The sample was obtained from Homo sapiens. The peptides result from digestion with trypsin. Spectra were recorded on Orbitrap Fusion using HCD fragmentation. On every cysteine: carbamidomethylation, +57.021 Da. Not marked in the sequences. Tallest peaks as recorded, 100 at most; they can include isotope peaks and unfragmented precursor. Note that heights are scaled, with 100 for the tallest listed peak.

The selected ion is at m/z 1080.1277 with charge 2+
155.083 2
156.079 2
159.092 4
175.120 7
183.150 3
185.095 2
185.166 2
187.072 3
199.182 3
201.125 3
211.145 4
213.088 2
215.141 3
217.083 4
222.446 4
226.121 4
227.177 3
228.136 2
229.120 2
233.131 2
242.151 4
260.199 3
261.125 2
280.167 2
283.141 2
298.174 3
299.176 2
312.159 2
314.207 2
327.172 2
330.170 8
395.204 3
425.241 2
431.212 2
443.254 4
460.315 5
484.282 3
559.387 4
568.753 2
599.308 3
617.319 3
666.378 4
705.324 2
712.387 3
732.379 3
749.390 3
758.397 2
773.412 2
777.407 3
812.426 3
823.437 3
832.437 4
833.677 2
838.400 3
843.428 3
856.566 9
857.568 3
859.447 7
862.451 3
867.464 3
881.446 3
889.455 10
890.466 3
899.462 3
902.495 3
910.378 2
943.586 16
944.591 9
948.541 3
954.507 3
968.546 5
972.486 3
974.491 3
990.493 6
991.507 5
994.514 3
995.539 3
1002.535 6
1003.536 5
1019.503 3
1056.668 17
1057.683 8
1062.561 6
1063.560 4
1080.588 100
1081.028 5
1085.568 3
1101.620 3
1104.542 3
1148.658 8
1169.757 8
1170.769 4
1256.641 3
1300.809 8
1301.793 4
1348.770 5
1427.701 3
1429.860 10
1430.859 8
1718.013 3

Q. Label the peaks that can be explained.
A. 260.20: y2 +LK, 460.32: y4 +SI, 559.39: y5 +V, 856.57: y8 +PTV, 943.59: y9 +S, 1056.67: y10 +L, 1169.76: y11 +I, 1300.81: y12 +M, 1429.86: y13 +E, 217.08: b2 +TD, 330.17: b3 +L, 443.25: b4 +L, 617.32: b6 +SS, 859.45: b8 +LE, 990.49: b9 +M, 312.16: b3-H2O, 425.24: b4-H2O, 599.31: b6-H2O, 712.39: b7-H2O, 972.49: b9-H2O, 1085.57: b10-H2O, 484.28: int(PTVVS), 857.57: y8 iso1, 944.59: y9 iso1, 1170.77: y11 iso1, 1430.86: y13 iso1

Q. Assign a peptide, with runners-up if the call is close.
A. TDLLSSLEMILSPTVVSILK
Chance of being right: 99%

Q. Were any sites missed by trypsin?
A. No, none.